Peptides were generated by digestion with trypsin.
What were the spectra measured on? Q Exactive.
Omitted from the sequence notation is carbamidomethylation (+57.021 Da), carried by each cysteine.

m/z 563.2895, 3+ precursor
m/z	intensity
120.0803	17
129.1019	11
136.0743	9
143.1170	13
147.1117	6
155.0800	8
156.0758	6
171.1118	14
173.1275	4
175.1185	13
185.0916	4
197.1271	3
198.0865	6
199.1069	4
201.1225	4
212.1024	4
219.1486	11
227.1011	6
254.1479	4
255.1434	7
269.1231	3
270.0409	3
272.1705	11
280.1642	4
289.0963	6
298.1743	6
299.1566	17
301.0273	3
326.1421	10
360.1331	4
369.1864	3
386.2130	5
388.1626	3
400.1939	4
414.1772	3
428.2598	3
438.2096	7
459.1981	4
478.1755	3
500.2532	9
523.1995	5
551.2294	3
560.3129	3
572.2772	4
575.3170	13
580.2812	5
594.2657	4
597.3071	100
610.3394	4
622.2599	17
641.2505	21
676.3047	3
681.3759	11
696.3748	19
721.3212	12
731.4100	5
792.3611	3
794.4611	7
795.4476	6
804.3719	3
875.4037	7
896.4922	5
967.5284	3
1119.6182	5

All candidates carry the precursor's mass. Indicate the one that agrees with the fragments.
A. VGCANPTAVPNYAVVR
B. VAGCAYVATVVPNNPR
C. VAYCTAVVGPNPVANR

Answer: B
Series b and y, matched ions: 2 for A, 16 for B and 2 for C.

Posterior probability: 0.99
Fragment annotation: 597.31 [y5]; 696.37 [y6]; 299.16 [y5++]; 622.26 [b6]; 171.11 [b2]; 175.12 [y1]; 143.12 [a2]; 721.32 [b7]; 272.17 [y2]; 326.14 [PNN internal]; 500.25 [y4]; 136.07 [Imm-Y]; 875.40 [b9-H2O]; 255.14 [y2-NH3]; 795.45 [y7]; 289.10 [AGC internal]; 580.28 [y5-NH3]; 896.49 [y8]; 386.21 [y3]; 173.13 [TV-CO internal]; 212.10 [PN internal]; 594.27 [a6]; 201.12 [TV internal]; 360.13 [AGCA internal]; 459.20 [b5]; 369.19 [y3-NH3]; 388.16 [b4]; 197.13 [VP internal]; 792.36 [b8]; 967.53 [y9]